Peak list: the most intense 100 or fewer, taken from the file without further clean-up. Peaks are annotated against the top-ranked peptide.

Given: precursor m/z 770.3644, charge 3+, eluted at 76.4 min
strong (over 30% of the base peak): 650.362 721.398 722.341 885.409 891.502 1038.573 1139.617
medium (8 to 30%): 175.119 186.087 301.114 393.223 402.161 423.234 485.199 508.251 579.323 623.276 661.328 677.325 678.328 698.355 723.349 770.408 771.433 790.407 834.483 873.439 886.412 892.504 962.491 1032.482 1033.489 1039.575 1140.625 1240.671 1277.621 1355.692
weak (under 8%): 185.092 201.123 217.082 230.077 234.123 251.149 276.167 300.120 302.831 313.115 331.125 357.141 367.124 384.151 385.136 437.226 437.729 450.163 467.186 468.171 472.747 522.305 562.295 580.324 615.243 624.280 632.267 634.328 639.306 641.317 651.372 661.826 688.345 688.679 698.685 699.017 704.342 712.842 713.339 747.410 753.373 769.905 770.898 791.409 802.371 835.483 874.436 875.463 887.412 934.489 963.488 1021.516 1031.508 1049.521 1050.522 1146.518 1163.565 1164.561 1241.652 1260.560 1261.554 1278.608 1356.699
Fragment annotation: 175.119 [y1], 393.223 [y3], 437.226 [b7-H2O²⁺], 437.729 [b7-H2O²⁺ M+1], 472.747 [b8-H2O²⁺], 508.251 [y4], 562.295 [b4], 623.276 [y5], 624.280 [y5 M+1], 639.306 [b11²⁺], 677.325 [b5], 678.328 [b5 M+1], 704.342 [y6-H2O], 712.842 [b12²⁺], 713.339 [b12²⁺ M+1], 722.341 [y6], 723.349 [y6 M+1], 790.407 [b6], 791.409 [b6 M+1], 873.439 [b7-H2O], 874.436 [b7-H2O M+1], 885.409 [y7], 886.412 [y7 M+1], 887.412 [y7 M+2], 962.491 [b8], 963.488 [b8 M+1], 1031.508 [b9-H2O], 1032.482 [y8], 1033.489 [y8 M+1], 1049.521 [b9], 1050.522 [b9 M+1], 1146.518 [y9], 1163.565 [b10], 1164.561 [b10 M+1], 1260.560 [y10], 1261.554 [y10 M+1], 1277.621 [b11]
Top candidate: REYLDLTASNNFYVDDFAR
Probability: 99%
Modifications: none | Molecular formula: C103H149N27O34 | Calculated mass: 2308.0760 Da | Precursor mass error: -2.0 ppm | Share of listed intensity explained: 32% | Bonds covered: 13 of 18 | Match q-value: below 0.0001 | Protein: UDP-glucose:glycoprotein glucosyltransferase 1 (Uggt1, Q6P5E4) | Location: 704-722 | Organism: Mus musculus | Measured neutral mass: 2308.071 Da
Probably mixed in: ANDTTFGLAAGVFTR (2+, m/z 770.89): 186.087 [b2], 276.167 [y2], 301.114 [b3], 402.161 [b4], 423.234 [y3], 522.305 [y4], 579.323 [y5], 650.362 [y6], 721.398 [y7], 834.483 [y8], 891.502 [y9], 1038.573 [y10], 1139.617 [y11], 1240.671 [y12], 1355.692 [y13]

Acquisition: Origin (species): Mus musculus. The sample: strain: C57BL/6; material: jejunum enterocytes. Digested with trypsin. The fragmentation method was HCD.